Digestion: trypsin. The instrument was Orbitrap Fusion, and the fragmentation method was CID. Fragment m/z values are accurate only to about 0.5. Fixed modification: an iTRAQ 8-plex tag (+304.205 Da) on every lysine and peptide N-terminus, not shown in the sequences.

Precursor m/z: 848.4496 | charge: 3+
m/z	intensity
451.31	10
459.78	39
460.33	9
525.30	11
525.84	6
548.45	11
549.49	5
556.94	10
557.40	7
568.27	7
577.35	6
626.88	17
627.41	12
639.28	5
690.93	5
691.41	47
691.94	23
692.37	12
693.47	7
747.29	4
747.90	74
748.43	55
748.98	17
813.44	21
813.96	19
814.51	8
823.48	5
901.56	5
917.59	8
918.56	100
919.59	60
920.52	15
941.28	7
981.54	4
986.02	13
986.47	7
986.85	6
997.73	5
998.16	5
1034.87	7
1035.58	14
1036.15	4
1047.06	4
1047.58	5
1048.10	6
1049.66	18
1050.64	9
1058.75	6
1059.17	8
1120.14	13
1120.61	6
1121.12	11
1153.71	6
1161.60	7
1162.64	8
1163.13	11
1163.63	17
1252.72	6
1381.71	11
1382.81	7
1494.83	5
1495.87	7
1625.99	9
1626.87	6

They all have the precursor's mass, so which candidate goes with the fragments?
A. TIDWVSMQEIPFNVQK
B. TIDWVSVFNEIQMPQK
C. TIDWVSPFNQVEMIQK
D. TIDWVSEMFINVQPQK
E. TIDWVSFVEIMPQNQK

The answer is E. How many b and y ions does each candidate match? 3 for A, 5 for B, 5 for C, 3 for D and 12 for E.

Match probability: 0.99
Annotation: y1 451.31, y5 918.56, y5^2 459.78, y6 1049.66, y6^2 525.30, y7 1162.64, b7 1153.71, b8 1252.72, b8^2 626.88, b9 1381.71, b9^2 691.41, b10 1494.83, b10^2 747.90, b11 1625.99, b15^2 1047.06, y6 13C 1050.64, b9 13C 1382.81, b11 13C 1626.87